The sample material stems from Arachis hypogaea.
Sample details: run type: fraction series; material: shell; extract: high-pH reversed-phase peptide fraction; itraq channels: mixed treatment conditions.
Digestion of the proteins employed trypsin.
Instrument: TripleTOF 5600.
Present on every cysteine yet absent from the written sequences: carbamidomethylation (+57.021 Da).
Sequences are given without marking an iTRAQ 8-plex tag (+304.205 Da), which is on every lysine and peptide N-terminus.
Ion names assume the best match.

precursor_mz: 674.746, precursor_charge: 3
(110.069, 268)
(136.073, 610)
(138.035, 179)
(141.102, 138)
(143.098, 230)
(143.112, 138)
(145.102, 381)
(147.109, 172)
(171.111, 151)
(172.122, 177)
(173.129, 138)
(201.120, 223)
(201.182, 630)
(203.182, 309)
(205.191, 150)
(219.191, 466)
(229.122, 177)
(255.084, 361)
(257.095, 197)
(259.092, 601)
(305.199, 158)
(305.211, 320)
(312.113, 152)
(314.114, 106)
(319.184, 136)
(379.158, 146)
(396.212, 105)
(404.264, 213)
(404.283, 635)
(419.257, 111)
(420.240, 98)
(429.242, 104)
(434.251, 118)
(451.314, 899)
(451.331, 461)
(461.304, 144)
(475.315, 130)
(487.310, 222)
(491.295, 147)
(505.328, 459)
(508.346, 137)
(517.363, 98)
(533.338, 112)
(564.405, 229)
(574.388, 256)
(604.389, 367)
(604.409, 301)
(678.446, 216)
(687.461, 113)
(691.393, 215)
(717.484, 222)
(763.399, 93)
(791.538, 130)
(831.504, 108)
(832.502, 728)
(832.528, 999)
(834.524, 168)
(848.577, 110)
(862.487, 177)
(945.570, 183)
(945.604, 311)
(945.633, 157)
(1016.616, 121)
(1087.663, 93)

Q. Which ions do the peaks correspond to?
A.
451.314: y1 +K
564.405: y2 +L
678.446: y3 +N
791.538: y4 +I
404.283: b1 +V
505.328: b2 +T
604.389: b3 +V
717.484: b4 +L
832.502: b5 +D
945.604: b6 +L
1016.616: b7 +A
1087.663: b8 +A
487.310: b2-H2O
305.211: whole tag

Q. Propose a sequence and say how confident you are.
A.
1. VTVLDLAASGINLK (0.99)

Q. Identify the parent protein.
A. (S)-hydroxynitrile lyase (Ahy_A01g004878, A0A445EXE8), residues 286 to 299.

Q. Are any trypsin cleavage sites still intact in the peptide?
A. No, none.